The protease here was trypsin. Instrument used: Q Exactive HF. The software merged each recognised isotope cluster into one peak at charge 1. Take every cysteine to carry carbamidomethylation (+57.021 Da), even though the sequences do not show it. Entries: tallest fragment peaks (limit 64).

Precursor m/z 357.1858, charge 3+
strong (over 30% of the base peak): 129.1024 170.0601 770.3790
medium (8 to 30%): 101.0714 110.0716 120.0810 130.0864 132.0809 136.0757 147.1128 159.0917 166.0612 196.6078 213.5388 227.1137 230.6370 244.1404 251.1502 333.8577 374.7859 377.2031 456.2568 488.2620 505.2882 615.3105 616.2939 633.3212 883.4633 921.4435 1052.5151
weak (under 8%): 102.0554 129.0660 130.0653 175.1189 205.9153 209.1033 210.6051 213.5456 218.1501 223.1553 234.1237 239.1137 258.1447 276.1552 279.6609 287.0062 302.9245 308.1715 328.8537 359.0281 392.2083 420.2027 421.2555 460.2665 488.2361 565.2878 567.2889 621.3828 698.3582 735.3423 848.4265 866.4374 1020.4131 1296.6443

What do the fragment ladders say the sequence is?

Precursor m/z 357.1858, charge 3+, neutral mass 1068.536 Da.

y ladder, read from the C-terminal end, beginning with water plus a proton (19.018):
y1 147.1128: +128.0950 = K
y2 276.1552: +129.0424 = E
y3 377.2031: +101.0479 = T
y5 633.3212: +256.1181 = a gap consistent with Q + Q
y6 770.3790: +137.0578 = H
y7 883.4633: +113.0843 = L/I
Mass difference, last y ion to MH+: 186.08 = W

Sequence with mass gaps: WLH[256.1181]TEK. L is written for L/I.

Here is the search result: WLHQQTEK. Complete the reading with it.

QQ accounts for the 256.1181 gap (calc. 256.117).
Peptide mass: 1068.535 Da (calculated).

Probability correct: 0.99
Fragment annotation:
770.38 → y6
129.10 → y1-H2O
147.11 → y1
159.09 → immonium W
883.46 → y7
110.07 → immonium H
130.09 → y1-NH3
633.32 → y5
101.07 → immonium Q
615.31 → y5-H2O
616.29 → y5-NH3
377.20 → y3
102.06 → immonium E
258.14 → y2-H2O
565.29 → b4
276.16 → y2
866.44 → y7-NH3
488.24 → y4-NH3